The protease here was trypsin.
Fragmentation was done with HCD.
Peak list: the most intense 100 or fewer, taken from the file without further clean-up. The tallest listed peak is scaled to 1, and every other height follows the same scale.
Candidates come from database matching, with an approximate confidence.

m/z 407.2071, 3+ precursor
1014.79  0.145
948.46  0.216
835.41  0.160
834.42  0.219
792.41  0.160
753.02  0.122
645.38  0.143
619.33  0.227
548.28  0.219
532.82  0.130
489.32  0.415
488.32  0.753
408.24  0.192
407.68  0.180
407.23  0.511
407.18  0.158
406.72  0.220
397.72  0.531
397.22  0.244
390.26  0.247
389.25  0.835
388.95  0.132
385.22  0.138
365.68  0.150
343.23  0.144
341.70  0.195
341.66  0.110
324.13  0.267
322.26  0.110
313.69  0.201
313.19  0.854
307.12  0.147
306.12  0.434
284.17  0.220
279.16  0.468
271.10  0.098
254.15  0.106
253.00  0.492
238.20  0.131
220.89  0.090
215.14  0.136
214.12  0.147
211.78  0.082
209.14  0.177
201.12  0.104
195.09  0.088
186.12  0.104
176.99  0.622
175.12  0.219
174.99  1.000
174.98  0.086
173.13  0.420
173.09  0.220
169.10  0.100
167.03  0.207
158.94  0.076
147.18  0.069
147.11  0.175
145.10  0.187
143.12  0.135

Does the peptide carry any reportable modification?
None to report.

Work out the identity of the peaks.
y1: 147.11
y2: 284.17
y3: 385.22
y4: 548.28
y5: 619.33
y7: 834.42
y8: 948.46
b2: 173.09
y6-17(2+): 365.68
b3-18: 254.15
a2: 145.10

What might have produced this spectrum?
ATVNSQAYTHK
Confidence in the match: 99%

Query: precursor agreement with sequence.
The error is +0.1 ppm relative to the theoretical m/z of 407.2070.

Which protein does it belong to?
Glutamate racemase (murI, Q6MM65, Bdellovibrio bacteriovorus), residues 120 to 130.

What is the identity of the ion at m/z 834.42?
The peak at m/z 834.42 belongs to y7, i.e. the last 7 residues (SQAYTHK), charge 1+.